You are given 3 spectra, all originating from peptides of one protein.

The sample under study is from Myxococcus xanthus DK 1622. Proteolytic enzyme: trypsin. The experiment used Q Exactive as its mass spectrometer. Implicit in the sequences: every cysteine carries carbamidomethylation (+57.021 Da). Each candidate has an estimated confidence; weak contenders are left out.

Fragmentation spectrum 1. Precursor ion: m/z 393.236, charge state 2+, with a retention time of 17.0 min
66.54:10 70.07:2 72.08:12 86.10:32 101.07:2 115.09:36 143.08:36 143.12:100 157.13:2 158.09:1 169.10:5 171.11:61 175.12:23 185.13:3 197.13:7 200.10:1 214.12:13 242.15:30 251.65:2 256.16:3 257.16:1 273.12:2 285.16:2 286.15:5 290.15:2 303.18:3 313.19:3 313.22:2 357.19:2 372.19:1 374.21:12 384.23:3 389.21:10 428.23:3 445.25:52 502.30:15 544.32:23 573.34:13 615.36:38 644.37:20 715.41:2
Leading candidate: GLAVAAQR - 99%
Peaks accounted for: 72.08 (imm V), 86.10 (imm L/I), 101.07 (imm Q), 143.12 (a2), 157.13 (internal LA-28), 158.09 (y1-17), 171.11 (b2), 175.12 (y1), 185.13 (internal LA), 200.10 (internal AQ), 242.15 (b3), 286.15 (y2-17), 303.18 (y2), 313.19 (internal AVAA), 357.19 (y3-17), 374.21 (y3), 384.23 (precursor-18^2+), 428.23 (y4-17), 445.25 (y4), 544.32 (y5), 615.36 (y6)
Probably mixed in: AAAALVDR/2 at m/z 393.73, with 143.08 (b2), 214.12 (b3), 285.16 (b4), 290.15 (y2), 389.21 (y3), 502.30 (y4), 573.34 (y5), 644.37 (y6), 715.41 (y7)

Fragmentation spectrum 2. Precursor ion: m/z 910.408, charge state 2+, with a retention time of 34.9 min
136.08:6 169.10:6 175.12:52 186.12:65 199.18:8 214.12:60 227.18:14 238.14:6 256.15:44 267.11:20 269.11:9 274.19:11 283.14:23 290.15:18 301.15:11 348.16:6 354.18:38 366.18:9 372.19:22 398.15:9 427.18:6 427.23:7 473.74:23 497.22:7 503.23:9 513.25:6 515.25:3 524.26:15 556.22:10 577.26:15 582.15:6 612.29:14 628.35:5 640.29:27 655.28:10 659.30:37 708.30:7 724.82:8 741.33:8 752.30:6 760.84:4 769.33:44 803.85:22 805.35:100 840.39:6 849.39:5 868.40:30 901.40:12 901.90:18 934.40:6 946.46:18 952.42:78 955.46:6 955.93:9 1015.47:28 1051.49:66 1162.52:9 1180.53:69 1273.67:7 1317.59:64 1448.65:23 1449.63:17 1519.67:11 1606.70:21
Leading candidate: NVSAMHEVFPMGTEDR - 99%
Peaks accounted for: 175.12 (y1), 186.12 (a2), 214.12 (b2), 267.11 (internal HE), 269.11 (internal MH), 283.14 (b3-18), 290.15 (y2), 301.15 (b3), 348.16 (internal HEV-18), 354.18 (b4-18), 366.18 (internal HEV), 372.19 (b4), 398.15 (internal MHE), 427.18 (internal SAMH), 497.22 (internal MHEV), 503.23 (b5), 513.25 (internal HEVF), 577.26 (y5), 612.29 (a6), 640.29 (b6), 659.30 (y11^2+), 708.30 (y6), 724.82 (y12^2+), 741.33 (a7), 752.30 (b7-17), 769.33 (b7), 803.85 (y14^2+), 805.35 (y7), 868.40 (b8), 901.40 (precursor-18^2+), 901.90 (precursor-17^2+), 934.40 (y8-18), 952.42 (y8), 1015.47 (b9), 1051.49 (y9), 1162.52 (y10-18), 1180.53 (y10), 1317.59 (y11), 1519.67 (y13), 1606.70 (y14)

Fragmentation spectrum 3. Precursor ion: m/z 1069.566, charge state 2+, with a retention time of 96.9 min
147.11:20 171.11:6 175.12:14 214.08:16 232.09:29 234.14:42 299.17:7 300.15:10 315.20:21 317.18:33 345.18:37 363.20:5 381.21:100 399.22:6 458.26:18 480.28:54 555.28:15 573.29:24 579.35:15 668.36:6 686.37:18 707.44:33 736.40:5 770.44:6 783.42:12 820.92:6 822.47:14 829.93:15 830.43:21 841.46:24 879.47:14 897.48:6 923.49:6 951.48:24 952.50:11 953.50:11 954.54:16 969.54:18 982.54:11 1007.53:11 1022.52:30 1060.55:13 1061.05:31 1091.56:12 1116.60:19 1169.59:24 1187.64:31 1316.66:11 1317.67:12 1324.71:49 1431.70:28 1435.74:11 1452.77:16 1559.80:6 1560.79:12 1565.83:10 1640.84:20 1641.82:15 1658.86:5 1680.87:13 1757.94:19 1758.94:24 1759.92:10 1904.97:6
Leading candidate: SSGLLDLQHAFFDKVVFSK - 99%
Peaks accounted for: 147.11 (y1), 171.11 (internal GL), 214.08 (b3-18), 232.09 (b3), 234.14 (y2), 317.18 (a4), 345.18 (b4), 363.20 (y3-18), 381.21 (y3), 399.22 (internal GLLD), 458.26 (b5), 480.28 (y4), 555.28 (b6-18), 573.29 (b6), 579.35 (y5), 668.36 (b7-18), 686.37 (b7), 707.44 (y6), 783.42 (y13^2+), 820.92 (b15-18^2+), 822.47 (y7), 829.93 (b15^2+), 830.43 (b15^2+ isotope), 879.47 (b16^2+), 897.48 (y15^2+), 923.49 (a9), 951.48 (b9), 952.50 (y8-17), 953.50 (y8-17 isotope), 969.54 (y8), 982.54 (y17^2+), 1022.52 (b10), 1060.55 (precursor-18^2+), 1061.05 (precursor-17^2+), 1116.60 (y9), 1169.59 (b11), 1187.64 (y10), 1316.66 (b12), 1317.67 (b12 isotope), 1324.71 (y11), 1431.70 (b13), 1435.74 (y12-17), 1452.77 (y12), 1559.80 (b14), 1565.83 (y13), 1640.84 (b15-18), 1641.82 (b15-17), 1658.86 (b15), 1680.87 (y14), 1757.94 (b16), 1758.94 (b16 isotope), 1904.97 (b17)

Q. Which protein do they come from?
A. Long-chain-fatty-acid--CoA ligase (MXAN_2536, Q1D9B8).

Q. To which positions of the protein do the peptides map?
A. NVSAMHEVFPMGTEDR (197-212), GLAVAAQR (292-299), SSGLLDLQHAFFDKVVFSK (308-326).

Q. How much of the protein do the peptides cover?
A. 43 of the 604 residues, or 7%.